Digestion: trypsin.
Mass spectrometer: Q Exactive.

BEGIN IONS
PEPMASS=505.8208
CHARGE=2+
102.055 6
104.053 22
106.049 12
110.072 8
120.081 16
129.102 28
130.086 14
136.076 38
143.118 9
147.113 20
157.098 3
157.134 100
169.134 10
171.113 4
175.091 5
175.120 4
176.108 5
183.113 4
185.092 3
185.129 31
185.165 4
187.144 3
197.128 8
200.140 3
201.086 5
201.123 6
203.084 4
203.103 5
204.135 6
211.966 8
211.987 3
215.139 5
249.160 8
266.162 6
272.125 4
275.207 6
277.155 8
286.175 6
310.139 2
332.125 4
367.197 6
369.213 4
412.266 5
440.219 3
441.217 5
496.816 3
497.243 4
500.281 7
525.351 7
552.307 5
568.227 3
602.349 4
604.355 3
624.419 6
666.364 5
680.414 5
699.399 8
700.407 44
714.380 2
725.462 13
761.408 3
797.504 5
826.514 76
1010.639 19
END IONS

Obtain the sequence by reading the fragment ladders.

The precursor at m/z 505.8208 with charge 2+ has a neutral mass of 1009.627 Da.

y-ion series, C-terminus onward, starting at 19.018 (water plus a proton):
y1 147.113: +128.095 = K
y2 275.207: +128.094 = K
y3 412.266: +137.059 = H
y4 525.351: +113.085 = L/I
y5 624.419: +99.068 = V
y6 725.462: +101.043 = T
y7 826.514: +101.052 = T
Subtract the last y ion from the whole peptide (MH+): 184.12 = tentatively A + L/I, order unknown

The b series is read from the N-terminus and starts from a proton (1.007):
b2 185.129: +184.122 = tentatively A + L/I, order unknown
b3 286.175: +101.046 = T

Result: {184.122}TTVLHKK, incomplete where a mass is shown. Each L may be isoleucine.

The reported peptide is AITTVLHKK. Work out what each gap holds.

184.122 = AI (calculated 184.121)
The whole peptide comes to 1009.628 Da, against 1009.627 measured.

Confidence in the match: 99%
Peak assignments:
| m/z | ion |
|---|---|
| 147.113 | y1 |
| 275.207 | y2 |
| 412.266 | y3 |
| 525.351 | y4 |
| 624.419 | y5 |
| 725.462 | y6 |
| 826.514 | y7 |
| 185.129 | b2 |
| 286.175 | b3 |
| 129.102 | y1-H2O |
| 130.086 | y1-NH3 |
| 369.213 | b4-H2O |
| 157.134 | a2 |
| 496.816 | precursor-H2O++ |
| 1010.639 | precursor |
| 183.113 | int(TV-H2O) |
| 185.092 | int(TT-H2O) |
| 187.144 | int(IT-CO) |
| 197.128 | int(IT-H2O) |
| 201.123 | int(TV) |
| 203.103 | int(TT) |
| 215.139 | int(IT) |
| 266.162 | int(HK) |
| 110.072 | Imm-H |